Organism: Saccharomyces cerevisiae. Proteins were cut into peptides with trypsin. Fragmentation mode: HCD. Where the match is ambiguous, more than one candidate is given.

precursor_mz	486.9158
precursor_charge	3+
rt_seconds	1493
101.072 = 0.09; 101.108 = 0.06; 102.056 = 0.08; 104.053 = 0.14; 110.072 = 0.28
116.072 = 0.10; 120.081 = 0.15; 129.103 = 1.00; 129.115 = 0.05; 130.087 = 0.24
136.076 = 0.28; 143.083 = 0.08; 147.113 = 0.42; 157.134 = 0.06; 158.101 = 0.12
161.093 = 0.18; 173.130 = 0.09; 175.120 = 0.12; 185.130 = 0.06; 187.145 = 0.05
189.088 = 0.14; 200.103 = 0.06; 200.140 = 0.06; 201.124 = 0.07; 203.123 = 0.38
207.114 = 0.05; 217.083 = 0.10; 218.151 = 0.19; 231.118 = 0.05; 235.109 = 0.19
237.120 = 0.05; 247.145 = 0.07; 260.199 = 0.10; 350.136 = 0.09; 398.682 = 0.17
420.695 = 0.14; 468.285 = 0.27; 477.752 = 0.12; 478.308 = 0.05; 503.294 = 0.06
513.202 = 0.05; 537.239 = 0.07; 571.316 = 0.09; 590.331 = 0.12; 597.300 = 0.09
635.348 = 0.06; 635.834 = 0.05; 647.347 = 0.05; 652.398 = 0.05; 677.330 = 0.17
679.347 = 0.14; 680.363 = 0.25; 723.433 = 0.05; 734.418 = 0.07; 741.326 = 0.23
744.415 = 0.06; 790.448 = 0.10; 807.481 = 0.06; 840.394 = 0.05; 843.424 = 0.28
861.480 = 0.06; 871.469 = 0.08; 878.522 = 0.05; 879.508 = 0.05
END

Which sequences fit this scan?
TSEAQAHVDIM[Oxidation]LK
Confidence: 99%

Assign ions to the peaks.
immonium Q 101.072, immonium K 101.108, immonium E 102.056, immonium M 104.053, immonium H 110.072, y1-H2O 129.103, y1-NH3 130.087, y1 147.113, a2 161.093, b2 189.088, y2 260.199, y4-NH3 503.294, y10++ 571.316, y5 635.348, y11++ 635.834, y12-CH4SO++ 647.347, y12++ 679.347, y6 734.418, y7-CH4SO 807.481, y7 871.469

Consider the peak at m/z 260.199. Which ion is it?
Assignment for m/z 260.199: y2, i.e. the last 2 residues (LK), charge 1+.

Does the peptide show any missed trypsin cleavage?
There are none.

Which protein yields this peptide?
Serine--tRNA ligase, mitochondrial (DIA4, P38705), residues 152 to 164.